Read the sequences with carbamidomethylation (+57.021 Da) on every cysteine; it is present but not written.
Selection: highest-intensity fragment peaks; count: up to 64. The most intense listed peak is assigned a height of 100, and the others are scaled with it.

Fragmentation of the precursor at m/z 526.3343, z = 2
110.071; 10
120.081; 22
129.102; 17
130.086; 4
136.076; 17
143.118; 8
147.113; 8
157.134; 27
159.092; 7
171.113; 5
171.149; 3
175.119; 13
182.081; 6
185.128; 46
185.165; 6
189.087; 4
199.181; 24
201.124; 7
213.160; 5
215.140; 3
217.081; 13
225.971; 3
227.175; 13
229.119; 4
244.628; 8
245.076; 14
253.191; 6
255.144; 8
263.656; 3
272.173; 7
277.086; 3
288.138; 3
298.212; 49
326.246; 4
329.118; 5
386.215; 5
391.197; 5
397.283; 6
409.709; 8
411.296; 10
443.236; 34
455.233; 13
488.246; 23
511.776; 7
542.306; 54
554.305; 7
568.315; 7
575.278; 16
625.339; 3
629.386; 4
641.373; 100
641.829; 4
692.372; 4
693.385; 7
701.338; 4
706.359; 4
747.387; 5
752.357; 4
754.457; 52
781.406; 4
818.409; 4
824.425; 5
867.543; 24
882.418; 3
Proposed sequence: ALLIVVGNPR [0.99]
Modified residues: none
Elemental formula: C48H86N14O12
Calculated monoisotopic mass: 1050.6550 Da
Mass error: -0.9 ppm
Matched intensity: 59%
Bond coverage: 8 of 9
Order taken from the database: A1-L2
Annotated peaks:
a2+ 157.134
y1+ 175.119
b2+ 185.128
internal IV-CO 185.165
internal LL-CO 199.181
internal IV 213.160
internal LL 227.175
y2-NH3+ 255.144
y2+ 272.173
b3+ 298.212
internal LIV 326.246
y3+ 386.215
b4+ 411.296
y4+ 443.236
y5+ 542.306
y6+ 641.373
y7+ 754.457
y8+ 867.543

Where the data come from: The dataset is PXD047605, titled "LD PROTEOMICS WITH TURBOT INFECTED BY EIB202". Sample source (organism): Scophthalmus maximus. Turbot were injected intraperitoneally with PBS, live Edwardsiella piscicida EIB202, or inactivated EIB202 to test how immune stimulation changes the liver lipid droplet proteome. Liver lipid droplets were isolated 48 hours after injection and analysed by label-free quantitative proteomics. Conditions of this sample: material: liver lipid droplets; time: 48 hours post-injection; treatment: PBS injection (control). Cleaved with trypsin. The measurements used Q Exactive HF as the mass spectrometer and HCD for fragmentation.